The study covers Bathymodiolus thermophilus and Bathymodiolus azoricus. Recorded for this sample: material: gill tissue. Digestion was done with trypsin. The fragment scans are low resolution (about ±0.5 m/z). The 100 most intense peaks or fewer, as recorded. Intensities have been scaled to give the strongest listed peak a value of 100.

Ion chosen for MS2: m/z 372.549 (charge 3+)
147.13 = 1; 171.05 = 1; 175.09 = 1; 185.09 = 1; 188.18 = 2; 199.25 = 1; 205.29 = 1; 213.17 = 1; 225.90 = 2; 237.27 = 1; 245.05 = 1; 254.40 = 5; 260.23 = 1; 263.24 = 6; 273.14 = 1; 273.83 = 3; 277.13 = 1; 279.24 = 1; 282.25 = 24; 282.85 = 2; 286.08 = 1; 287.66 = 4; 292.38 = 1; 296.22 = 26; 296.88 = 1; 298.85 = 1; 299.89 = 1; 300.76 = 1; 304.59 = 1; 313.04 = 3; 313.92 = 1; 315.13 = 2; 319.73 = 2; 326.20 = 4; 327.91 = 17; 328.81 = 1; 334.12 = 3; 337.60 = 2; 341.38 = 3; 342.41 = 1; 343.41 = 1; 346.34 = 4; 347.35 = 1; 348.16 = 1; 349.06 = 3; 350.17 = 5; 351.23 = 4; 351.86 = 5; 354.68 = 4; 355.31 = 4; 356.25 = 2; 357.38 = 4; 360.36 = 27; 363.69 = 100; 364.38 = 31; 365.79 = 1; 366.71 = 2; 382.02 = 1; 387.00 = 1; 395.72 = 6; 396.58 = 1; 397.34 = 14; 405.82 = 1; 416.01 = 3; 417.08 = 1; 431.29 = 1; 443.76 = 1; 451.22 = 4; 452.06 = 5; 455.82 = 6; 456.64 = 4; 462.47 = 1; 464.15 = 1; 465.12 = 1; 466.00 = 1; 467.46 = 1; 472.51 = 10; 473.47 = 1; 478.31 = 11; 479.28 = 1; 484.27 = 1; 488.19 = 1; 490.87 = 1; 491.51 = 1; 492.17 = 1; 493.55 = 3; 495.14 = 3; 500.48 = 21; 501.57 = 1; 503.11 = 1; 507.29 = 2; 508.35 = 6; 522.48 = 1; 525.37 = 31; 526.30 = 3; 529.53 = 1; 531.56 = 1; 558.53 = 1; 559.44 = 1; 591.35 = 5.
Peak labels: 326.20 = y3 +LHG, 397.34 = y4 +A, 525.37 = y5 +Q, 263.24 = y5^2, 478.31 = b4, 591.35 = b5 +L, 296.22 = b5^2, 360.36 = b6^2 +Q, 395.72 = b7^2 +A, 500.48 = y9-17^2, 479.28 = b4+i, 526.30 = y5+i
Best candidate: VHQLLQALHG (prob. 99%)
Molecular formula: C50H82N16O13
Theoretical neutral mass: 1114.6247 Da
Explained intensity: 32%